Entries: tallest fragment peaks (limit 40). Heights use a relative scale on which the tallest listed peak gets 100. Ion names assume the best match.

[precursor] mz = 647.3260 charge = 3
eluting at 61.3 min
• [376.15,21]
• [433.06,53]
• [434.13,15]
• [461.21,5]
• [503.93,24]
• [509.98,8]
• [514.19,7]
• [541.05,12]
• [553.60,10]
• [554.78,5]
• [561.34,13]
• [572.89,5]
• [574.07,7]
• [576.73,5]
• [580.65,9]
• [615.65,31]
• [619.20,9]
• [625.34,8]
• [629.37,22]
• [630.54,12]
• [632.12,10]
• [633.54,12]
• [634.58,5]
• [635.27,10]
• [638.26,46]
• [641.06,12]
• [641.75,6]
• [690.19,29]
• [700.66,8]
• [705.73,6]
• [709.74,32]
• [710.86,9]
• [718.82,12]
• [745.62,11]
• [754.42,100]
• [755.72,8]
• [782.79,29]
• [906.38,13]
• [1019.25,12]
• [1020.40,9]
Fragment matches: [(376.15, "y1+"), (433.06, "y2+"), (434.13, "y2+ isotope"), (461.21, "y8++"), (553.60, "b7++"), (561.34, "y4+"), (574.07, "y10++"), (690.19, "b10++"), (709.74, "b11-H2O++"), (718.82, "b11++"), (754.42, "b12++"), (782.79, "b13++"), (906.38, "b5+"), (1019.25, "b6+"), (1020.40, "b6+ isotope")]
Call: (tmt)-DQC(cam)C(cam)IISGESGAGK(tmt)
P(correct): 0.99
Mods: a TMT 6/10/11-plex tag on the N-terminus, carbamidomethylation on C3, carbamidomethylation on C4 and a TMT 6/10/11-plex tag on K14
Molecular formula: C73[13C]8H136N20[15N]2O28S2
Calculated mass: 1938.9545 Da
Precursor mass error: +0.9 ppm
Explained intensity: 55%
Observed mass: 1938.956 Da

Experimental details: The study covers Homo sapiens and Mus musculus. Experimental condition: material: hippocampus; tmt channels: Ubqln2 knockout and wild type littermates mixed; method: TMT10-plex SPS-MS3, Orbitrap Fusion; fraction: 11. The protease used was trypsin. Fragment ions were generated by CID. Low-resolution MS/MS; allow 0.5 m/z on fragment masses.